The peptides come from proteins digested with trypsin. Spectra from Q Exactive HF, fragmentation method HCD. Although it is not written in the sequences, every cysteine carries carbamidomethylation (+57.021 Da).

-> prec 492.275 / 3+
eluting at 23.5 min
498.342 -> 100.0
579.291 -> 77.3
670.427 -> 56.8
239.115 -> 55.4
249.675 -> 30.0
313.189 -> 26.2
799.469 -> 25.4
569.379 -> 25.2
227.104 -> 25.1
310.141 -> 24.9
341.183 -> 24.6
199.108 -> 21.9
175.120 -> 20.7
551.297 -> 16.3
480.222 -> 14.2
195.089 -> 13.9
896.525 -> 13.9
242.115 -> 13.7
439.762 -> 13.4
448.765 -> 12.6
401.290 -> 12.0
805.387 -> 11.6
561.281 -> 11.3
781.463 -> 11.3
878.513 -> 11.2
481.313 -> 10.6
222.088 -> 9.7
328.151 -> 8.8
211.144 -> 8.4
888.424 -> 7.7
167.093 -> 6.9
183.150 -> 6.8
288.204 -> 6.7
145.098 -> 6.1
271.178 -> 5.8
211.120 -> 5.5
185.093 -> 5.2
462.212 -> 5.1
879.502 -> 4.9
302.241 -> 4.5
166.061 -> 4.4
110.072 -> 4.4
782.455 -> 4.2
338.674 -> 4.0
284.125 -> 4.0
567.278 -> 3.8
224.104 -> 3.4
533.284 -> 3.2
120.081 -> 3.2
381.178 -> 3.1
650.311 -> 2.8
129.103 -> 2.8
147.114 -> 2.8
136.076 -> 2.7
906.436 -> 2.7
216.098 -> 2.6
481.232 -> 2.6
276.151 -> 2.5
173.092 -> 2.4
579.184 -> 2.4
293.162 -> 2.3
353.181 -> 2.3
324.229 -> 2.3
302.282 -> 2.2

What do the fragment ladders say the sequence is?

Converting the precursor at m/z 492.275 (3+) to neutral mass gives 1473.803 Da.

y series from the C-terminal end, starting value H2O + H+ (19.018):
y1 175.120: +156.102 = R
y2 288.204: +113.084 = L/I
y3 401.290: +113.086 = L/I
y4 498.342: +97.052 = P
y5 569.379: +71.037 = A
y6 670.427: +101.048 = T
y7 799.469: +129.042 = E
y8 896.525: +97.056 = P
From the final y ion to the whole peptide (MH+): 578.29 = a gap, not read here

b-ion ladder, read starting at the N-terminus, from a single proton (1.007):
b2 239.115: +238.108 = maybe H + T; order not shown
b 480.222: +241.107 = a gap, not read here
b 579.291: +99.069 = V
b 805.387: +226.096 = maybe E + P; order not shown
b 906.436: +101.049 = T

Result: [238.108 Da][241.107 Da]VPETAPLLR, incomplete where a mass is shown. L stands for leucine or isoleucine, which have the same mass.

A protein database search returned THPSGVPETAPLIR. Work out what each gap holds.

TH accounts for the 238.108 gap (calc. 238.107).
PSG accounts for the 241.107 gap (calc. 241.106).
Total: 1473.794 Da calculated, 1473.803 Da from the precursor.

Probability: 0.99
Annotated peaks: 110.07 is imm. H | 145.10 is internal-TA-CO | 173.09 is internal-TA | 175.12 is y1 | 183.15 is internal-PL-CO | 185.09 is internal-PS | 199.11 is internal-PE-CO | 211.12 is a2 | 211.14 is internal-PL | 224.10 is internal-PSG-H2O | 227.10 is internal-PE | 239.12 is b2 | 242.12 is internal-PSG | 249.68 is y4^2+ | 271.18 is y2-NH3 | 288.20 is y2 | 310.14 is internal-PET-H2O | 324.23 is internal-PLI | 328.15 is internal-PET | 338.67 is b7^2+ | 341.18 is internal-PSGV | 401.29 is y3 | 439.76 is y8-H2O^2+ | 448.77 is y8^2+ | 462.21 is b5-H2O | 480.22 is b5 | 481.31 is y4-NH3 | 498.34 is y4 | 551.30 is a6 | 561.28 is b6-H2O | 567.28 is internal-PSGVPE | 569.38 is y5 | 579.29 is b6 | 670.43 is y6 | 781.46 is y7-H2O | 799.47 is y7 | 805.39 is b8 | 878.51 is y8-H2O | 879.50 is y8-NH3 | 888.42 is b9-H2O | 896.53 is y8 | 906.44 is b9